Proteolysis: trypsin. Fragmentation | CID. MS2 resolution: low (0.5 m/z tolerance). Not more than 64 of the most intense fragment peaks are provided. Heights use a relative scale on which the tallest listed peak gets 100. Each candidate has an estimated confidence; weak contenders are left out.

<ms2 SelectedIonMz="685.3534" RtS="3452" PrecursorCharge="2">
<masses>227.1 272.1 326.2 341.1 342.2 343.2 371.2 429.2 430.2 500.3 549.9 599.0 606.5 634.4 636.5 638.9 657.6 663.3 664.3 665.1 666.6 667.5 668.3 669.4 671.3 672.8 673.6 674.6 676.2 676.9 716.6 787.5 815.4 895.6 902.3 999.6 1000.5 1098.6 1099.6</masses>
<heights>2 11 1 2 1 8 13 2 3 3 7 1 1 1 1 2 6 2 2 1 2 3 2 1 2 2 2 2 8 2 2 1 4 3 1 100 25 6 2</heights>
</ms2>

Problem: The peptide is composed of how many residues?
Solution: It has 13 residues.

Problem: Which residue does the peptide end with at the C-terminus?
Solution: K, that is, lysine.

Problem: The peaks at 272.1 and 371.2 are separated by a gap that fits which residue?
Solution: The difference is 99.1, which corresponds to valine (V), residue mass 99.1.

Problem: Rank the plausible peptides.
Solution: TGLVPDAYFSATK (secure)

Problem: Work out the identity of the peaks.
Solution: b3 at 272.1 | a4 at 343.2 | b4 at 371.2 | y9++ at 500.3 | y10++ at 549.9 | prec-H2O++ at 676.2 | y9 at 999.6 | y9 M+1 at 1000.5 | y10 at 1098.6 | y10 M+1 at 1099.6

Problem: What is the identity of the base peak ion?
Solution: The annotation at m/z 999.6 is y9, which stands for the last 9 residues (PDAYFSATK), charge 1+.

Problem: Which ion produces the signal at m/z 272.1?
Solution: m/z 272.1 is due to b3, that is, the first 3 residues (TGL), charge 1+.

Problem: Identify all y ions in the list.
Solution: y9 and y10.